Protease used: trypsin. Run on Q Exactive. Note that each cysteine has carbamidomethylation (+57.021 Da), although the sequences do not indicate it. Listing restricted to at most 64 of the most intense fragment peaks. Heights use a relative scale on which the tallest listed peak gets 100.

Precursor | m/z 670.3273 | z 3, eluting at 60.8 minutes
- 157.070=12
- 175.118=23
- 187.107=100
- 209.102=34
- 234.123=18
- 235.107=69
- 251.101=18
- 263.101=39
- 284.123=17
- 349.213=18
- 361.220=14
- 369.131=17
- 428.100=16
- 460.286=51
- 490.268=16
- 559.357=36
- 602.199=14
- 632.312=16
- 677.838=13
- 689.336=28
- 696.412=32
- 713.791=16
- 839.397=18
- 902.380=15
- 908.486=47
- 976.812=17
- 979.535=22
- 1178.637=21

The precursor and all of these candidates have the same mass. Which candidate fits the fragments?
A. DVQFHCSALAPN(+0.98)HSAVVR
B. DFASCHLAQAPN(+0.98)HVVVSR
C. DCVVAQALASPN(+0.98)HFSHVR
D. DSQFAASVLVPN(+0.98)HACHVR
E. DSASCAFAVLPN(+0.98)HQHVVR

Final answer: B, DFASCHLAQAPN(+0.98)HVVVSR. The counts of b and y ions that match are 1 for A, 11 for B, 1 for C, 1 for D and 1 for E.

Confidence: 95%
Assignments:
187.11  int VS
235.11  a2
460.29  y4
908.49  y8
263.10  b2
559.36  y5
696.41  y6
175.12  y1
979.54  y9
1178.64  y11
284.12  int APN(+0.98)
490.27  y9^2
902.38  b8
361.22  y3